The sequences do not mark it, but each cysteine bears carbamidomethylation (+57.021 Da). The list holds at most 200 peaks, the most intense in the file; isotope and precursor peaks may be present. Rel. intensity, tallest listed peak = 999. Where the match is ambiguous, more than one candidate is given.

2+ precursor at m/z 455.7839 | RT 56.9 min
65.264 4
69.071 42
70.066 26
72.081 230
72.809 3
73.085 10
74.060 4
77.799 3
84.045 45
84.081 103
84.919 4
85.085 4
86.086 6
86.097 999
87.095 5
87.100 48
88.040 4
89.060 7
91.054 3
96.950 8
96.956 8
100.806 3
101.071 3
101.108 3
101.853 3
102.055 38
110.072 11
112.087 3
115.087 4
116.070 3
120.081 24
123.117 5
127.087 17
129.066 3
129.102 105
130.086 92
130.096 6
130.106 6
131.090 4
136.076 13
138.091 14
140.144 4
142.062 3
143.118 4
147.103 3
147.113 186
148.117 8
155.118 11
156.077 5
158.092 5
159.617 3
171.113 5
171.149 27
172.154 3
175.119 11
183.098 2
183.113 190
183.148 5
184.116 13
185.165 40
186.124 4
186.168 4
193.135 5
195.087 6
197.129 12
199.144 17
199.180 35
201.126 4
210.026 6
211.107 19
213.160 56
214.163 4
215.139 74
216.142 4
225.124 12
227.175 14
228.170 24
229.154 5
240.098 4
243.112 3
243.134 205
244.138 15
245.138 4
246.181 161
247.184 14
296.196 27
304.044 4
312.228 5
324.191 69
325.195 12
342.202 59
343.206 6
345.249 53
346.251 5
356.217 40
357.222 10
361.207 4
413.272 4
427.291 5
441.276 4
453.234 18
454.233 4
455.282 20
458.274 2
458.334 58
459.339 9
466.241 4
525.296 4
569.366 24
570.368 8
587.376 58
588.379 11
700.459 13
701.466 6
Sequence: [Gln->pyro-Glu]-QVIELVVK, 0.99
PTMs: cyclisation to pyroglutamate on the N-terminus
Molecular formula: C43H75N9O12
Theoretical neutral mass: 909.5535 Da
Error: -0.3 ppm
Measured neutral mass: 909.553 Da
Order not fixed by the main ion series: Q1-V2
What each peak is:
| m/z | ion |
|---|---|
| 72.08 | imm V |
| 73.09 | imm V isotope |
| 84.05 | a1 |
| 84.08 | imm K-NH3 |
| 85.09 | imm K-NH3 isotope |
| 86.10 | imm L/I |
| 87.10 | imm L/I isotope |
| 101.07 | imm Q |
| 101.11 | imm K |
| 102.06 | imm E |
| 129.10 | y1-H2O |
| 130.09 | y1-NH3 |
| 130.11 | y1-H2O isotope |
| 131.09 | y1-NH3 isotope |
| 147.11 | y1 |
| 148.12 | y1 isotope |
| 171.15 | int. VV-CO |
| 172.15 | int. VV-CO isotope |
| 183.11 | a2 |
| 184.12 | a2 isotope |
| 185.17 | int. VI-CO |
| 186.17 | int. VI-CO isotope |
| 199.14 | int. VV |
| 211.11 | b2 |
| 213.16 | int. VI |
| 214.16 | int. VI isotope |
| 215.14 | int. IE-CO |
| 216.14 | int. IE-CO isotope |
| 225.12 | int. IE-H2O |
| 228.17 | y2-H2O |
| 229.15 | y2-NH3 |
| 243.13 | int. IE |
| 244.14 | int. IE isotope |
| 246.18 | y2 |
| 247.18 | y2 isotope |
| 296.20 | a3 |
| 312.23 | int. LVV |
| 324.19 | b3 |
| 325.20 | b3 isotope |
| 342.20 | int. VIE |
| 343.21 | int. VIE isotope |
| 345.25 | y3 |
| 346.25 | y3 isotope |
| 356.22 | int. IEL |
| 357.22 | int. IEL isotope |
| 453.23 | b4 |
| 458.33 | y4 |
| 459.34 | y4 isotope |
| 569.37 | y5-H2O |
| 570.37 | y5-H2O isotope |
| 587.38 | y5 |
| 588.38 | y5 isotope |
| 700.46 | y6 |
| 701.47 | y6 isotope |

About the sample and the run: Protease used: trypsin. The data were collected using HCD fragmentation.